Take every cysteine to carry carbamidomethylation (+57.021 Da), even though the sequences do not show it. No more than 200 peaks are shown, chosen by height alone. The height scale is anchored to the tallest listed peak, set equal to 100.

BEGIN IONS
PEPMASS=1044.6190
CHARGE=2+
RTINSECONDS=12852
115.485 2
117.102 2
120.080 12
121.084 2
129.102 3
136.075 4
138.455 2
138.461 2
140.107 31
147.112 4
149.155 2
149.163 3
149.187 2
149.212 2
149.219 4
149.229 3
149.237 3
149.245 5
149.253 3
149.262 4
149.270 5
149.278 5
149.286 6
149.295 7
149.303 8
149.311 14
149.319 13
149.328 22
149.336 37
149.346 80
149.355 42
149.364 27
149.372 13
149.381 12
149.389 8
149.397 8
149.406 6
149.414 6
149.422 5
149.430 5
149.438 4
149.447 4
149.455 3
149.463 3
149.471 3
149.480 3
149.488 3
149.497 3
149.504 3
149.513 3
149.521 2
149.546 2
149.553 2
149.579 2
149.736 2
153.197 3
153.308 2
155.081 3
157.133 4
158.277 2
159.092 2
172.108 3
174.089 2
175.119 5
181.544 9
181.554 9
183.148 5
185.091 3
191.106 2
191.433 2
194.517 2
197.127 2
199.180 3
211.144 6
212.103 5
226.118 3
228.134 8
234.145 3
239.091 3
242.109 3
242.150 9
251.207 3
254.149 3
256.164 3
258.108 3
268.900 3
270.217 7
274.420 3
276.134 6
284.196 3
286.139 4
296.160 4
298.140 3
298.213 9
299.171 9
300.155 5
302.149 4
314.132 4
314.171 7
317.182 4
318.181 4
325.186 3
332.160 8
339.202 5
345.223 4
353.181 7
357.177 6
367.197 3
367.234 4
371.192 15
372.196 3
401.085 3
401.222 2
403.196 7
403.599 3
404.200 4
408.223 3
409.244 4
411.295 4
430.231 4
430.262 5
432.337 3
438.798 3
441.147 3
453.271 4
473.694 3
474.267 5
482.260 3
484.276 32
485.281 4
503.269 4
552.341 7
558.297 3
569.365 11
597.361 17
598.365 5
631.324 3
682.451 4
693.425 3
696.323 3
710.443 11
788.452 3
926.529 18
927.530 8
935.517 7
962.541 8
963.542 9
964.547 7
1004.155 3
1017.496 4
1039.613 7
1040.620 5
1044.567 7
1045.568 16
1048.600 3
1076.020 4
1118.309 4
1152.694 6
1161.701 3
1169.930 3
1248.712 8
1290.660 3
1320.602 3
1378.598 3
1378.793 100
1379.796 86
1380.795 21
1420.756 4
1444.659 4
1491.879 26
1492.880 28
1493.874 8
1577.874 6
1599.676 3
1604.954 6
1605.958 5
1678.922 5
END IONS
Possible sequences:
1. LGEK[Propionyl]ILPEIIPILEEGLR (fairly confident)
Molecular formula: C97H166N22O28; Bond coverage: 10 of 17; Protein: Stalled ribosome sensor GCN1 (GCN1, Q92616); Observed mass: 2087.223 Da
Marked peaks:
175.12: y1
345.22: y3
474.27: y4
926.53: y8
1039.61: y9
1152.69: y10
1378.79: y12
1491.88: y13
1604.95: y14
300.16: b3
484.28: b4
597.36: b5
710.44: b6
569.37: a5
682.45: a6
353.18: internal GEK[Propionyl]-H2O
371.19: internal GEK[Propionyl]
411.30: internal K[Propionyl]IL
453.27: internal ILPE
372.20: internal GEK[Propionyl] 13C
485.28: b4 13C
598.37: b5 13C
927.53: y8 13C
1040.62: y9 13C
1379.80: y12 13C
1380.80: y12 13C2
1492.88: y13 13C
1493.87: y13 13C2
1605.96: y14 13C

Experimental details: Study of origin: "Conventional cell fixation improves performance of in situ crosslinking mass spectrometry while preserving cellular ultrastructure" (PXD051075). Species listed for the study: Escherichia coli and Homo sapiens. Protease: trypsin. Data were collected with HCD fragmentation on Orbitrap Eclipse.